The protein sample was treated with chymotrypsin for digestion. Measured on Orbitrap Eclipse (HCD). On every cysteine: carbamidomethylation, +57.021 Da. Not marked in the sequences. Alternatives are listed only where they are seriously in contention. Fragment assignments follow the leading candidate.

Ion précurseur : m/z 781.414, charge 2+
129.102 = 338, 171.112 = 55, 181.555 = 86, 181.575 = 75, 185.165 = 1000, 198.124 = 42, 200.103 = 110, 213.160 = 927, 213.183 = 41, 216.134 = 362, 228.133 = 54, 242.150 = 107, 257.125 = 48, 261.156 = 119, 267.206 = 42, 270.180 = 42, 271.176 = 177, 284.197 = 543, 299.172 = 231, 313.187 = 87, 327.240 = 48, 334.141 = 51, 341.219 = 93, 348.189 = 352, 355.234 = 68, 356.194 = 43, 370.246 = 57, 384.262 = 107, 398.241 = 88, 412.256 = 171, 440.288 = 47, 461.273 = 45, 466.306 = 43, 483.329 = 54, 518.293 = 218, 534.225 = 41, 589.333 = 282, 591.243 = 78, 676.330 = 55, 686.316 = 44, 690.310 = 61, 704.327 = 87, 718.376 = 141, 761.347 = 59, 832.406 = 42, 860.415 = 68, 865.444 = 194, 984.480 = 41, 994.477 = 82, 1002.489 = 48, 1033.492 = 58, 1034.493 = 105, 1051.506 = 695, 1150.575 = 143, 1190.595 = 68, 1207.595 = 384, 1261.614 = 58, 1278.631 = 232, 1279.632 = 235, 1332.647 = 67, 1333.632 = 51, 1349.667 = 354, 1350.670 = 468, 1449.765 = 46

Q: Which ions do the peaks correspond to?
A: 171.112 [internal VA]; 185.165 [a2]; 198.124 [internal SK-18]; 200.103 [internal AAG]; 213.160 [b2]; 216.134 [internal SK]; 228.133 [internal AGV]; 242.150 [internal VAA]; 261.156 [y2]; 284.197 [b3]; 299.172 [internal VAAG]; 327.240 [a4]; 334.141 [internal GEF]; 348.189 [y3]; 355.234 [b4]; 384.262 [a5]; 412.256 [b5]; 461.273 [y4]; 518.293 [y5]; 589.333 [y6]; 718.376 [y7]; 865.444 [y8]; 994.477 [y9]; 1033.492 [y10-18]; 1051.506 [y10]; 1150.575 [y11]; 1207.595 [y12]; 1261.614 [y13-17]; 1278.631 [y13]; 1279.632 [y13 isotope]; 1332.647 [y14-17]; 1349.667 [y14]; 1350.670 [y14 isotope]

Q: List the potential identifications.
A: IVAAGVGEFEAGISKN
Confidence: near certain

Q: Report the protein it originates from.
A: Elongation factor 1-alpha 1 (EEF1A1, P68104), residues 115 to 130; it is shared, with other genes numbering 2.

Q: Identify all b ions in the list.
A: b2, b3, b4 and b5.